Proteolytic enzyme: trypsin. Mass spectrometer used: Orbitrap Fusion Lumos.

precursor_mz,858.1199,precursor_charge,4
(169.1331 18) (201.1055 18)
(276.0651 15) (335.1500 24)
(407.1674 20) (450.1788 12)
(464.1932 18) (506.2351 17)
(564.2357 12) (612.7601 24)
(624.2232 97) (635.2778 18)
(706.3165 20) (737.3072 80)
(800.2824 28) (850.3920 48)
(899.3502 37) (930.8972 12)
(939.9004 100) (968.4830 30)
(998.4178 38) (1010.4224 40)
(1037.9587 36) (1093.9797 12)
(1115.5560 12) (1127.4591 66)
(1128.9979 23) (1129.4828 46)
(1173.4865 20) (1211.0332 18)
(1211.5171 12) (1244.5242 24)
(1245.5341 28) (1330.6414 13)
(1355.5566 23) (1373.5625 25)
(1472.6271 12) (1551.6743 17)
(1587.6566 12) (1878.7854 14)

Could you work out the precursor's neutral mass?
The value is 3428.450 Da, the product of (m/z − 1.00728) and 4.

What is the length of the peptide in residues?
Residue count: 28.

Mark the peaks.
y2: 335.1500
y3: 464.1932
y4: 624.2232
y5: 737.3072
y6: 850.3920
y7: 1010.4224
y8: 1173.4865
y9: 1244.5242
y10: 1373.5625
y11: 1472.6271
y12: 1587.6566
y15: 1878.7854
y15 2+: 939.9004
y17 2+: 1037.9587
b2: 276.0651
b6: 800.2824
b7: 899.3502
b7 2+: 450.1788
b8: 998.4178
b9: 1127.4591
b9 2+: 564.2357
b10 2+: 612.7601
b11: 1355.5566
b13: 1551.6743
b20 2+: 1128.9979
y15-H2O 2+: 930.8972
internal-PGHD: 407.1674
internal-PGHDV: 506.2351
internal-PGHDVE: 635.2778
y9 iso1: 1245.5341

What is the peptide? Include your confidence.
DC(+57.02)NC(+57.02)LHVVEPMPVPGHDVEAYC(+57.02)LLC(+57.02)EC(+57.02)R
Estimated confidence: very high

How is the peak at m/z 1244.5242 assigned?
m/z: 1244.5242 | Ion: y9 | Description: the last 9 residues (AYCLLCECR), charge 1+

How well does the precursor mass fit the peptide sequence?
We calculate m/z 858.1207, so the error is -1.0 ppm.

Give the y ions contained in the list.
y2, y3, y4, y5, y6, y7, y8, y9, y10, y11, y12, y15 and y17.